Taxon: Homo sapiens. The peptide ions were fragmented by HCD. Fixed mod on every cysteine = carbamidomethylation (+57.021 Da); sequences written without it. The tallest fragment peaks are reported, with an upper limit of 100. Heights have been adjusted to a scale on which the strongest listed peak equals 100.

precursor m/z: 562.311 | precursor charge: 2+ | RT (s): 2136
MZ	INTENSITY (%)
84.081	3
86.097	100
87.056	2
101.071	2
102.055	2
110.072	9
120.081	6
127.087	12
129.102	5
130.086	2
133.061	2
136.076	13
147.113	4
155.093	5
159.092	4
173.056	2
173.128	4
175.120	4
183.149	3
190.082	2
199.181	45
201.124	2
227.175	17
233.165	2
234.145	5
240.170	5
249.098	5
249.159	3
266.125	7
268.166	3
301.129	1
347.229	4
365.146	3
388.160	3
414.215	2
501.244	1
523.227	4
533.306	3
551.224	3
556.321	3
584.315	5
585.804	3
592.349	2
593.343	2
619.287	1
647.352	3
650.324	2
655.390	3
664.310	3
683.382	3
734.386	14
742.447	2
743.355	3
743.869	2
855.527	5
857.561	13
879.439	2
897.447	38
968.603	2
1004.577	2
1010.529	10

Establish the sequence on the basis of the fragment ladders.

The precursor is at m/z 562.311, its charge is 2+, and its neutral mass is 1122.607 Da.

y ions in order from the C-terminus, measured from water plus a proton (19.018):
y1 147.113: +128.095 = K
y2 234.145: +87.032 = S
y3 347.229: +113.084 = L/I
y4 533.306: +186.077 = W
y5 647.352: +114.046 = N
y6 734.386: +87.034 = S
y7 897.447: +163.061 = Y
y8 1010.529: +113.082 = L/I
What remains between the final y ion and the whole peptide (MH+)? 113.09 = L/I

Matched peptide: ILYSNWLSK. Calculated mass: 1122.607 Da. Telling L from I takes more than these masses.

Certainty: 0.99
Identified fragments: Imm-K-NH3 84.081, Imm-L/I 86.097, Imm-N 87.056, y1-H2O+ 129.102, y1-NH3+ 130.086, Imm-Y 136.076, y1+ 147.113, Imm-W 159.092, internal LS-CO 173.128, a2+ 199.181, internal LS 201.124, b2+ 227.175, y2+ 234.145, internal NW 301.129, y3+ 347.229, internal YSN 365.146, internal SNW 388.160, internal NWL 414.215, internal SNWL 501.244, y4+ 533.306, internal YSNW 551.224, y5+ 647.352, y6+ 734.386, y7-H2O+ 879.439, y7+ 897.447, y8+ 1010.529